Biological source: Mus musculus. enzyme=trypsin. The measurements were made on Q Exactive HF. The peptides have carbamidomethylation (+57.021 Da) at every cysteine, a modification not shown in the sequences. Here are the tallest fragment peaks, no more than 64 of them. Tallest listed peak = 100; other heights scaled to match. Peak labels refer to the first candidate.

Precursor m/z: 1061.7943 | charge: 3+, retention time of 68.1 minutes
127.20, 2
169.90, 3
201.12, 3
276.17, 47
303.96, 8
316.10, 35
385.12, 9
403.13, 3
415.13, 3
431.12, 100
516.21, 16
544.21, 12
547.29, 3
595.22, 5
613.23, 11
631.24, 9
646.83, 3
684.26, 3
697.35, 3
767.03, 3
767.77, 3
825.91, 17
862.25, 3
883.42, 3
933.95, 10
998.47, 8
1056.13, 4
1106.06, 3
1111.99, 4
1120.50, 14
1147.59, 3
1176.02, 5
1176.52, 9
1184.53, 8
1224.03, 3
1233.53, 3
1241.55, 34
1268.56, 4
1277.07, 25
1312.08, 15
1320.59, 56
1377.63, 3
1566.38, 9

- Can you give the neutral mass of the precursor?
  With 1.00728 as the proton mass, (m/z − 1.00728) × 3 = 3182.361 Da.

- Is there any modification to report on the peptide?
  Yes. Mods: cyclisation to pyroglutamate on the N-terminus and oxidation on M3.

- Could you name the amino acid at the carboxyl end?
  R, that is, arginine.

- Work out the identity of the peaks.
  276.17 → y2 +TR
547.29 → y4 +RD
646.83 → y10(2+)
697.35 → y11(2+) +T
825.91 → y13(2+) +QE
883.42 → y14(2+) +D
933.95 → y15(2+) +T
998.47 → y16(2+) +E
1120.50 → y18(2+) +DE
1184.53 → y19(2+) +Q
1241.55 → y20(2+) +N
1277.07 → y21(2+) +A
1320.59 → y22(2+) +S
316.10 → b3 +(pyro)-QGM(ox)
431.12 → b4 +D
544.21 → b5 +L
631.24 → b6 +S
1111.99 → y18-17(2+)
1176.02 → y19-17(2+)
1268.56 → y21-17(2+)
1312.08 → y22-17(2+)
613.23 → b6-18
684.26 → b7-18
403.13 → a4
516.21 → a5
201.12 → internal LS
1176.52 → y19-17(2+) M+1

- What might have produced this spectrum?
  (pyro)-QGM(ox)DLSANQDEETDQETFQLEIDRDTR
Confidence in the match: 99%

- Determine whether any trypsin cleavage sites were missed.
  1: after R24.

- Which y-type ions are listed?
  y2, y4, y10, y11, y13, y14, y15, y16, y18, y19, y20, y21 and y22.

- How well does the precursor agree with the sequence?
  The expected m/z is 1061.7933, making the error +0.9 ppm.